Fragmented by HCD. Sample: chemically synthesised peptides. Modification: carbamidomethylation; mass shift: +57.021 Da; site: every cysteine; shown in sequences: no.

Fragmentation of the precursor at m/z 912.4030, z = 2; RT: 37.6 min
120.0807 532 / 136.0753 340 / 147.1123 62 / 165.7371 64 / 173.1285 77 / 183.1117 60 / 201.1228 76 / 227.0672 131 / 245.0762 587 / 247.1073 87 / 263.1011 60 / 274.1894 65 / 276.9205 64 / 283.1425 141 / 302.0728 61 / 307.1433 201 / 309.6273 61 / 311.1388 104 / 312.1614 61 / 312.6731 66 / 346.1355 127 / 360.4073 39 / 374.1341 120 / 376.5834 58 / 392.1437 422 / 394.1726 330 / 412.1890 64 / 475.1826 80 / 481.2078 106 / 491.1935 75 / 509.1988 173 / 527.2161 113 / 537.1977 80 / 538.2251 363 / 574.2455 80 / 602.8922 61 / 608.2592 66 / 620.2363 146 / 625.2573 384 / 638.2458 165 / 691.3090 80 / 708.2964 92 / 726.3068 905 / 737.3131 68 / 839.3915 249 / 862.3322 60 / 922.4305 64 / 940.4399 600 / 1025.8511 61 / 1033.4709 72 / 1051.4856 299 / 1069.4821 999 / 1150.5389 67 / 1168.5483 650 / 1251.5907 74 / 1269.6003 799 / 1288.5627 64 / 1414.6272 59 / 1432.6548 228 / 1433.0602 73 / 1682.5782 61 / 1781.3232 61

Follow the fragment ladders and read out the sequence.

Precursor neutral mass is 1822.791 Da (m/z 912.4030, charge state 2+).

Series: y; read from: C-terminus; start: water plus a proton (19.018):
y1 147.1123: +128.0945 = K
y2 307.1433: +160.0310 = C(+57.02)
y3 394.1726: +87.0293 = S
y4 481.2078: +87.0352 = S
y5 538.2251: +57.0173 = G
y6 625.2573: +87.0322 = S
y7 726.3068: +101.0495 = T
y8 839.3915: +113.0847 = L/I
y9 940.4399: +101.0484 = T
y10 1069.4821: +129.0422 = E
y11 1168.5483: +99.0662 = V
y12 1269.6003: +101.0520 = T
y13 1432.6548: +163.0545 = Y
From the final y ion to the full peptide (MH+): 391.14 = a gap (residues unknown)

b ions in order from the N-terminus, measured from a proton (1.007):
b2 245.0762: +244.0689 = tentatively D + E, or M(+15.99) + P, order unknown
b3 392.1437: +147.0675 = F

The steps fix <244.0689>FYTVETLTSGSSCK, where a mass stands for residues that they leave open. Leu and Ile weigh the same, so both are written L.

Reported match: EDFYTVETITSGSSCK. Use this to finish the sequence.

ED weighs 244.070, for the gap of 244.0689.
The peptide's calculated mass is 1822.793 Da.

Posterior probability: 0.99
Marked peaks:
immonium F: 120.0807
immonium Y: 136.0753
y1: 147.1123
int(TV-CO): 173.1285
int(TV-H2O): 183.1117
int(TV): 201.1228
b2-H2O: 227.0672
b2: 245.0762
int(DF): 263.1011
int(FY-CO): 283.1425
y2: 307.1433
int(FY): 311.1388
b3-H2O: 374.1341
b3: 392.1437
y3: 394.1726
int(FYT): 412.1890
y4: 481.2078
int(DFYT): 527.2161
b4-H2O: 537.1977
y5: 538.2251
y6: 625.2573
b5-H2O: 638.2458
y7-H2O: 708.2964
y7: 726.3068
b6-H2O: 737.3131
y8: 839.3915
y9-H2O: 922.4305
y9: 940.4399
y10: 1069.4821
y11-H2O: 1150.5389
y11: 1168.5483
y12-H2O: 1251.5907
y12: 1269.6003
y13: 1432.6548